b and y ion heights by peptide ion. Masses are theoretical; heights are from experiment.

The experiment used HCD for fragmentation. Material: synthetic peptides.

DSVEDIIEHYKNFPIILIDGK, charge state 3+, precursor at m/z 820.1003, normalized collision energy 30
147.113 15 y(1)
203.066 33 b(2)
204.134 31 y(2)
302.135 15 b(3)
319.161 28 y(3)
432.245 10 y(4)
434.779 19 y(8)^2
545.329 23 y(5)
546.204 16 b(5)
658.413 16 y(6)
659.288 11 b(6)
722.341 12 b(12)^2
779.443 25 y(13)^2
795.875 10 b(13)^2
843.964 20 y(14)^2
868.550 54 y(8)
900.506 24 y(15)^2
957.048 28 y(16)^2
1014.562 58 y(17)^2
1015.619 21 y(9)
1070.570 24 b(18)^2
1079.083 100 y(18)^2
1128.617 20 y(19)^2
1129.662 26 y(10)

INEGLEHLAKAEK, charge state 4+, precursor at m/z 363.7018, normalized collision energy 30
147.113 100 y(1)
228.134 12 b(2)
238.147 4 y(4)^2
266.161 4 y(7)^3
273.666 5 y(5)^2
276.155 22 y(2)
330.208 10 y(6)^2
346.870 5 y(9)^3
347.193 64 y(3)
357.177 11 b(3)
365.877 3 y(10)^3
398.737 60 y(7)^2
463.259 46 y(8)^2
475.287 33 y(4)
519.801 24 y(9)^2
546.325 78 y(5)
548.311 50 y(10)^2
553.304 5 b(10)^2
659.409 59 y(6)
796.468 24 y(7)
925.510 6 y(8)

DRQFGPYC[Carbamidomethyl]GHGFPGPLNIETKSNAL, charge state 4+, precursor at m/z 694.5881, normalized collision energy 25
132.102 26 y(1)
203.139 5 y(2)
438.245 7 y(8)^2
495.267 3 y(9)^2
526.230 5 b(14)^3
532.309 5 y(5)
558.581 4 b(15)^3
633.357 23 y(6)
634.290 8 b(17)^3
671.984 18 b(18)^3
711.804 27 b(12)^2
762.399 45 y(7)
788.841 100 b(14)^2
858.405 8 b(23)^3
875.483 14 y(8)
882.084 7 b(24)^3
893.910 37 b(16)^2
950.931 49 b(17)^2
989.526 13 y(9)
1007.473 5 b(18)^2

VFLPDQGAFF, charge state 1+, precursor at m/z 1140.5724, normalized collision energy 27
166.086 1 y(1)
247.144 8 b(2)
313.155 4 y(2)
360.228 4 b(3)
384.192 1 y(3)
441.213 8 y(4)
457.281 1 b(4)
569.272 8 y(5)
572.308 1 b(5)
700.366 6 b(6)
757.388 4 b(7)
781.352 100 y(7)
828.425 13 b(8)
894.436 21 y(8)
975.493 6 b(9)
1041.504 1 y(9)

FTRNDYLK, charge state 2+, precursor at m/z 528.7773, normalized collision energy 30
147.113 90 y(1)
249.123 3 b(2)
260.197 25 y(2)
317.651 9 b(5)^2
399.182 5 b(6)^2
405.224 5 b(3)
423.260 29 y(3)
455.243 5 y(7)^2
519.267 4 b(4)
538.287 3 y(4)
634.294 83 b(5)
652.330 3 y(5)
797.358 100 b(6)
808.431 3 y(6)
909.479 3 y(7)
910.442 80 b(7)

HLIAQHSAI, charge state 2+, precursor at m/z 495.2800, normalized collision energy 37
132.102 10 y(1)
203.139 5 y(2)
251.150 100 b(2)
282.169 1 b(5)^2
290.171 2 y(3)
350.698 36 b(6)^2
364.234 21 b(3)
394.214 25 b(7)^2
427.230 22 y(4)
429.733 3 b(8)^2
435.271 23 b(4)
555.289 2 y(5)
563.330 77 b(5)
626.326 6 y(6)
700.389 3 b(6)
739.410 7 y(7)
852.494 3 y(8)

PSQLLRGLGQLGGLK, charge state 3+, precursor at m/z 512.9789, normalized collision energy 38
147.113 77 y(1)
159.113 7 y(3)^2
185.092 15 b(2)
244.166 20 y(5)^2
260.197 20 y(2)
313.151 11 b(3)
317.218 14 y(3)
374.240 27 y(4)
487.324 14 y(5)
525.806 7 b(10)^2
612.893 14 y(12)^2
672.404 14 y(7)
676.922 18 y(13)^2
720.438 100 y(14)^2
842.509 11 y(9)

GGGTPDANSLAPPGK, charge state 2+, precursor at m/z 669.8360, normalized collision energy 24
115.050 1 b(2)
147.113 1 y(1)
172.072 3 b(3)
204.134 2 y(2)
273.119 36 b(4)
301.187 9 y(3)
370.172 1 b(5)
398.240 100 y(4)
469.277 11 y(5)
485.199 2 b(6)
533.780 97 y(11)^2
556.236 1 b(7)
582.361 3 y(6)
584.304 6 y(12)^2
612.815 1 y(13)^2
669.393 4 y(7)
670.279 3 b(8)
783.436 5 y(8)
854.473 6 y(9)
870.395 2 b(10)
941.432 22 b(11)
969.500 5 y(10)
1038.485 2 b(12)
1066.553 80 y(11)
1135.538 1 b(13)
1192.559 1 b(14)
1224.622 1 y(13)

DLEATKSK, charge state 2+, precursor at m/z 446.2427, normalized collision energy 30
147.113 17 y(1)
229.118 8 b(2)
332.187 10 y(6)^2
388.729 100 y(7)^2
663.367 8 y(6)

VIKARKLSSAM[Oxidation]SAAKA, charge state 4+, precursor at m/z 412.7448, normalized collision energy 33
180.616 4 y(4)^2
213.160 35 b(2)
218.150 86 y(2)
224.132 6 y(5)^2
284.700 1 b(5)^2
289.187 92 y(3)
297.649 10 y(6)^2
352.229 5 b(10)^3
360.224 52 y(4)
401.241 2 b(11)^3
405.290 3 b(7)^2
412.292 3 b(4)
430.252 4 b(12)^3
447.256 100 y(5)
448.806 6 b(8)^2
479.273 9 y(14)^3
492.322 9 b(9)^2
516.968 6 y(15)^3
527.840 87 b(10)^2
594.292 10 y(6)
644.874 4 b(12)^2
654.359 2 y(13)^2
809.572 3 b(7)

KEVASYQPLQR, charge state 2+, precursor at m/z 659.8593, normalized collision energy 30
175.119 16 y(1)
258.145 21 b(2)
303.178 6 y(2)
321.190 1 y(5)^2
357.213 29 b(3)
416.262 1 y(3)
428.250 19 b(4)
513.314 64 y(4)
515.282 8 b(5)
531.291 2 y(9)^2
641.373 29 y(5)
678.346 8 b(6)
804.436 36 y(6)
806.404 14 b(7)
891.468 84 y(7)
962.505 100 y(8)
1016.541 2 b(9)
1061.574 97 y(9)
1144.600 3 b(10)
1190.616 57 y(10)

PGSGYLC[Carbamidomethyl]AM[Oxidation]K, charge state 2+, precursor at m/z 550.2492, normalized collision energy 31
147.113 21 y(1)
155.081 67 b(2)
242.114 28 b(3)
294.148 14 y(2)
299.135 13 b(4)
365.185 15 y(3)
462.198 19 b(5)
525.216 40 y(4)
575.282 16 b(6)
638.300 35 y(5)
735.313 8 b(7)
801.363 13 y(6)
806.350 9 b(8)
858.385 27 y(7)
945.417 52 y(8)
953.386 5 b(9)
1002.438 100 y(9)

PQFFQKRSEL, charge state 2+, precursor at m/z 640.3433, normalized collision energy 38
132.102 15 y(1)
226.119 60 b(2)
504.278 10 y(4)
632.373 22 y(5)
760.431 21 y(6)
907.500 51 y(7)
1054.568 100 y(8)
1182.627 27 y(9)